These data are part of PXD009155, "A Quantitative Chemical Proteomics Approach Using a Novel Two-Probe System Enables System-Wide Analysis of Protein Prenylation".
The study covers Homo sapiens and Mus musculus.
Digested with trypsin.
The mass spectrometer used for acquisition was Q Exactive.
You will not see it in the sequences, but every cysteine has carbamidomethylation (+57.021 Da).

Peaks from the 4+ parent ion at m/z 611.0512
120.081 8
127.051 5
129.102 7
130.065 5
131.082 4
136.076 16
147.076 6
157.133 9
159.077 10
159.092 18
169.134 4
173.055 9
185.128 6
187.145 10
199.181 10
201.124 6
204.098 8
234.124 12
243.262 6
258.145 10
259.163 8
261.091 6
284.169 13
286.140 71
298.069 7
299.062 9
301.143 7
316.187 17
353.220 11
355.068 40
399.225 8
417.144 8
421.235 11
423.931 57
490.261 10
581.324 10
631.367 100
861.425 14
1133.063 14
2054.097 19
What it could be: {"GDLLASGSDDQHTIVWDPLHHK": "high"}
Modifications: none | Elemental formula: C107H161N31O35 | Calculated monoisotopic mass: 2440.1771 Da | Matched intensity: 48% | Backbone bonds with an ion: 6 of 21 | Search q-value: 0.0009 | Precursor neutral mass: 2440.176 Da | Order not fixed by the main ion series: G1-D2, A5-D17, P18-L19, H21-K22
Peak annotations: y1-H2O at 129.102, AS-CO internal at 131.082, LA-CO internal at 157.133, AS internal at 159.077, imm W at 159.092, b2 at 173.055, LA internal at 185.128, a3 at 258.145, y2 at 284.169, b3 at 286.140, y5(2+) at 316.187, b4 at 399.225, y3 at 421.235, y5 at 631.367